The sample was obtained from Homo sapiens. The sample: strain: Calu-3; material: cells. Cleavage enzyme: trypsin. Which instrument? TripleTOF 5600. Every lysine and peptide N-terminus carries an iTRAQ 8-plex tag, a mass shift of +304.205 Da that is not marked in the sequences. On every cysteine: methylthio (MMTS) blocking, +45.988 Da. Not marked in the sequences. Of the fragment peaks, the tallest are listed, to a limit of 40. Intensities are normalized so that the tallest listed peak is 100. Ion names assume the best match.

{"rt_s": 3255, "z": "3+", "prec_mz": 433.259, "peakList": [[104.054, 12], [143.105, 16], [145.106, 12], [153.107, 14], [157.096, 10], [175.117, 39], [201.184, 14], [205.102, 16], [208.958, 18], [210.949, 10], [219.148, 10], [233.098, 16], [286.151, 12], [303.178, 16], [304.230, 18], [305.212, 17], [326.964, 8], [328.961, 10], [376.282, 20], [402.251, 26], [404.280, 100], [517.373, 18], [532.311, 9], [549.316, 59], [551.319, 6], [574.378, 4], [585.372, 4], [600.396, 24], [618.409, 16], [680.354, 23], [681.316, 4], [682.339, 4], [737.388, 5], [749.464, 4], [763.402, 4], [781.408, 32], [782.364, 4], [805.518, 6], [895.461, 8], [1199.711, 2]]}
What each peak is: 104.054 (M immonium); 175.117 (y1); 205.102 (int. TM-CO); 233.098 (int. TM); 286.151 (y2-NH3); 303.178 (y2); 305.212 (cleaved tag); 376.282 (a1); 402.251 (y3); 404.280 (b1); 517.373 (b2); 549.316 (y4); 600.396 (b3-H2O); 618.409 (b3); 680.354 (y5); 749.464 (b4); 763.402 (y6-H2O); 781.408 (y6)
Call: VITMFVQR
ID confidence: 0.99
Mods: only the fixed ones; Formula: C52[13C]7H100N15[15N]O14S; Monoisotopic mass: 1296.7531 Da; Cleavages seen: 7 of 7; Precursor neutral mass: 1296.755 Da